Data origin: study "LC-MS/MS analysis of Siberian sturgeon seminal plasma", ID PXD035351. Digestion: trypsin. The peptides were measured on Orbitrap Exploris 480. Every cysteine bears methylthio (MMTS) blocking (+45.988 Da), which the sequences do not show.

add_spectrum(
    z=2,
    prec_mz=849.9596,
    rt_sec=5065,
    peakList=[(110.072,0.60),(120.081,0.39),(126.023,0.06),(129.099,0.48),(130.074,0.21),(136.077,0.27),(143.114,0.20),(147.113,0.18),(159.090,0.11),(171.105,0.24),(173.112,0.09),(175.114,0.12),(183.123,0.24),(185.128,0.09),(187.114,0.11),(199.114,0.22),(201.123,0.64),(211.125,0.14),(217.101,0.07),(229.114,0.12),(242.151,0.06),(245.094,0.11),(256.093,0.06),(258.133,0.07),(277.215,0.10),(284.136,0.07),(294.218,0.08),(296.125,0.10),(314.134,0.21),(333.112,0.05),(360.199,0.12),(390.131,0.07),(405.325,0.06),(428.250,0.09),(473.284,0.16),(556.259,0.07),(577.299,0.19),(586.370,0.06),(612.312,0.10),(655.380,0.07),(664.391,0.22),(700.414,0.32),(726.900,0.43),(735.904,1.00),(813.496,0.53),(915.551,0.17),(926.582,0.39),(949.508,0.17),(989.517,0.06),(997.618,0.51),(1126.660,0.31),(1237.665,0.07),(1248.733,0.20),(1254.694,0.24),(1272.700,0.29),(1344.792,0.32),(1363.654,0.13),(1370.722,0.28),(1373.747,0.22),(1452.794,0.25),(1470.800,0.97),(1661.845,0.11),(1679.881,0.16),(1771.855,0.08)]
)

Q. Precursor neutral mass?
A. Take the m/z, subtract 1.00728, multiply what remains by 2, and you get 1697.905 Da.

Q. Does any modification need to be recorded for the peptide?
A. No modification to report.

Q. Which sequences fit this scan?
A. GLGTDEEAIINILANR 99%

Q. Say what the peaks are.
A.
360.199,y3
473.284,y4
586.370,y5
700.414,y6
813.496,y7
926.582,y8
997.618,y9
1126.660,y10
1370.722,y12